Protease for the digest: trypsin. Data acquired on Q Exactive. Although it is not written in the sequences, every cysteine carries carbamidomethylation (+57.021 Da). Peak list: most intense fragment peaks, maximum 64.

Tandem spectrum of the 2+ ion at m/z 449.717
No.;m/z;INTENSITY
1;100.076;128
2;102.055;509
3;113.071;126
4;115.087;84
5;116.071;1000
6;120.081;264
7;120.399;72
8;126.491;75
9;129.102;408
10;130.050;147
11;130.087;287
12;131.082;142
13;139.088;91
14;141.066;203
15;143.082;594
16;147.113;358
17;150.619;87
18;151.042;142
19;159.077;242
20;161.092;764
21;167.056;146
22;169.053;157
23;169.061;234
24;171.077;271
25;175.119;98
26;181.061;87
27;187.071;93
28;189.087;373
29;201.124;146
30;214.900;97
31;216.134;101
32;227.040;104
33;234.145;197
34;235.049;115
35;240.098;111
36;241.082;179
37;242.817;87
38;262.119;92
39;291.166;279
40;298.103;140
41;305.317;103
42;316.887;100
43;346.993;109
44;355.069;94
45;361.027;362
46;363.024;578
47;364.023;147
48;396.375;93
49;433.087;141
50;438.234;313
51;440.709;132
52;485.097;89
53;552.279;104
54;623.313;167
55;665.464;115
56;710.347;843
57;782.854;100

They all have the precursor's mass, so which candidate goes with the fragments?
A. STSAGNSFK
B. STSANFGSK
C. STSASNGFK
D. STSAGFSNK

B: STSANFGSK. Matched b and y ion counts: 5 for A, 8 for B, 5 for C and 5 for D.

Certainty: 99%
Matched peaks: immonium F (120.08), y1-H2O (129.10), y1-NH3 (130.09), y1 (147.11), a2 (161.09), b2-H2O (171.08), b2 (189.09), y2-H2O (216.13), y2 (234.15), y3 (291.17), y4 (438.23), precursor-H2O++ (440.71), y5 (552.28), y6 (623.31), y7 (710.35)